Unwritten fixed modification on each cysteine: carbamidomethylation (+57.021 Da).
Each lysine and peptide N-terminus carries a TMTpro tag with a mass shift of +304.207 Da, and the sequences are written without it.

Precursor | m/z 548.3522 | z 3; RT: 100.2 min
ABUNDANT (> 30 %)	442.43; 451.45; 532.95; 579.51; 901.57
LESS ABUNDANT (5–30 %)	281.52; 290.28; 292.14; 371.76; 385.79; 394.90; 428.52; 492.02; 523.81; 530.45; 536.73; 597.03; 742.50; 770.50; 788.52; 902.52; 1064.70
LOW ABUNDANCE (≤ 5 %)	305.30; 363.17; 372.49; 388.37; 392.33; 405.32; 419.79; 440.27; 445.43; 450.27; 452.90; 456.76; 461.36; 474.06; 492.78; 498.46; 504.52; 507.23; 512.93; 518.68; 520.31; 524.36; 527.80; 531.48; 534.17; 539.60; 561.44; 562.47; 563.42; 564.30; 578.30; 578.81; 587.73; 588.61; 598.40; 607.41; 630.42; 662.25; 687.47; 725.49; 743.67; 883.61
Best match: LLVGTLYQK - 99%
Elemental formula: C65[13C]14H133N13[15N]4O19 | Precursor mass error: +2.0 ppm | Share of listed intensity explained: 77% | Backbone bonds with an ion: 6 of 8 | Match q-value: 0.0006 | Protein match: Serum paraoxonase/arylesterase 2 (Pon2, Q62086) | Observed mass: 1642.035 Da | Order not fixed by the main ion series: L1-V3
Peak labels:
m/z 290.28: y2++
m/z 371.76: y3++
m/z 394.90: b5++
m/z 428.52: y4++
m/z 442.43: b6-H2O++
m/z 451.45: y1 or b6++
m/z 532.95: b7++
m/z 562.47: y2-NH3
m/z 563.42: y2-NH3 13C
m/z 579.51: y2
m/z 597.03: b8++
m/z 630.42: b3
m/z 687.47: b4
m/z 725.49: y3-NH3
m/z 742.50: y3
m/z 743.67: y3 13C
m/z 770.50: b5-H2O
m/z 788.52: b5
m/z 883.61: b6-H2O
m/z 901.57: b6
m/z 902.52: b6 13C
m/z 1064.70: b7

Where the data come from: The sample was obtained from Mus musculus. Recorded for this sample: material: retina; mixed conditions: nine mouse strains at 4, 12 and 18 months, both sexes, plus pooled carrier channel. enzyme=trypsin. The instrument was Orbitrap Eclipse, and the fragmentation method was CID. Expect fragment mass errors of up to 0.5 m/z.